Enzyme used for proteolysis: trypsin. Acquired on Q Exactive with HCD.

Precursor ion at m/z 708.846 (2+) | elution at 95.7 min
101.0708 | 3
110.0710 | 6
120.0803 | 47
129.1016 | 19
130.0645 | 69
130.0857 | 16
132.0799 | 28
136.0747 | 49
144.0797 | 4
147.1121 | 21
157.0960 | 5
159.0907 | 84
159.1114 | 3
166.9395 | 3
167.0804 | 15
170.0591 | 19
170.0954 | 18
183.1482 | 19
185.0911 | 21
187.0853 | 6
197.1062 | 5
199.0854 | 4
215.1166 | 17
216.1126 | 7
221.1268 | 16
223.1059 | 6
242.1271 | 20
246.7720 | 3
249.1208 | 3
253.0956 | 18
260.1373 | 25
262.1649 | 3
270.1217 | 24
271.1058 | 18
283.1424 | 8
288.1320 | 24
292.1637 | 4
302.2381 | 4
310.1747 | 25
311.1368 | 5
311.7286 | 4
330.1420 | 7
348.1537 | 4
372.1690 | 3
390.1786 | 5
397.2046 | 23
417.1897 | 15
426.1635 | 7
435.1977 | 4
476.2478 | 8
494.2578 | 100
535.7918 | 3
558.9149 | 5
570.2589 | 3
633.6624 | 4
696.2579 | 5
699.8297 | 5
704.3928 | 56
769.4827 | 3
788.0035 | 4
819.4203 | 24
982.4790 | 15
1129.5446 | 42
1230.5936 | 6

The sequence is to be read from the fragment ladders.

Charge 2+ and m/z 708.846 put the neutral mass of the precursor at 1415.677 Da.

y ladder as read from the C-terminus, with water plus a proton (19.018) as the base:
y1 147.1121: +128.0943 = K
y2 310.1747: +163.0626 = Y
y3 397.2046: +87.0299 = S
y4 494.2578: +97.0532 = P
y6 704.3928: +210.1350 = possibly L/I + P
y7 819.4203: +115.0275 = D
y8 982.4790: +163.0587 = Y
y9 1129.5446: +147.0656 = F
y10 1230.5936: +101.0490 = T
Delta mass, final y ion to intact peptide (MH+): 186.09 = W

For the b series, read from the N-terminus and start from a proton (1.007):
b2 288.1320: +287.1247 = possibly M + R, or T + W
b3 435.1977: +147.0657 = F

Sequence with mass gaps: WTFYD<210.1350>PSYK.

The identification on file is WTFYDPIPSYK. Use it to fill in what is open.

PI weighs 210.137, for the gap of 210.1350.
The peptide's calculated mass is 1415.676 Da.

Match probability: 99%
Identified fragments: {"imm(F)": 120.0803, "y1-H2O": 129.1016, "y1-NH3": 130.0857, "imm(Y)": 136.0747, "y1": 147.1121, "PS-CO internal": 157.0960, "imm(W)": 159.0907, "PS-H2O internal": 167.0804, "PS internal": 185.0911, "TF-CO internal": 221.1268, "TF internal": 249.1208, "a2": 260.1373, "b2-H2O": 270.1217, "FY-CO internal": 283.1424, "b2": 288.1320, "y2-H2O": 292.1637, "y2": 310.1747, "FY internal": 311.1368, "PSY-H2O internal": 330.1420, "PSY internal": 348.1537, "y3": 397.2046, "b3-H2O": 417.1897, "FYD internal": 426.1635, "b3": 435.1977, "y4-H2O": 476.2478, "y4": 494.2578, "precursor-H2O^2": 699.8297, "y6": 704.3928, "y7": 819.4203, "y8": 982.4790, "y9": 1129.5446, "y10": 1230.5936}